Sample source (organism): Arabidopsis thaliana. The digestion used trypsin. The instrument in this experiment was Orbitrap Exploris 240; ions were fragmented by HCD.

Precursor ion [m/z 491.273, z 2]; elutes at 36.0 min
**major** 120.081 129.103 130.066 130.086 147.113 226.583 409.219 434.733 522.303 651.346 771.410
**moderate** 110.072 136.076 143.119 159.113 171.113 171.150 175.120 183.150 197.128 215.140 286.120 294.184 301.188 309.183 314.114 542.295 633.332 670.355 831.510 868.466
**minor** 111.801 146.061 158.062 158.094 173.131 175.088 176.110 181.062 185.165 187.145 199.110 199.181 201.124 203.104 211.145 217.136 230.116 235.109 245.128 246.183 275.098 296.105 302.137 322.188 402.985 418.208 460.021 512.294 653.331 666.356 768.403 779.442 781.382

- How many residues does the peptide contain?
  The peptide is 8 residues long.

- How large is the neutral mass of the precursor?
  980.531 Da, which is the difference m/z − 1.00728 multiplied by 2.

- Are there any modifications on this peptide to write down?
  None to report.

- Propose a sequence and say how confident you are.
  LPTQTFFK [very high, 99%]

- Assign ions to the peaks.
  120.081 immonium F
129.103 y1-H2O
130.086 y1-NH3
147.113 y1
183.150 a2
211.145 b2
294.184 y2
434.733 y7²⁺
542.295 y4
653.331 y5-NH3
670.355 y5
771.410 y6
868.466 y7

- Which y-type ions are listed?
  y1, y2, y4, y5, y6 and y7.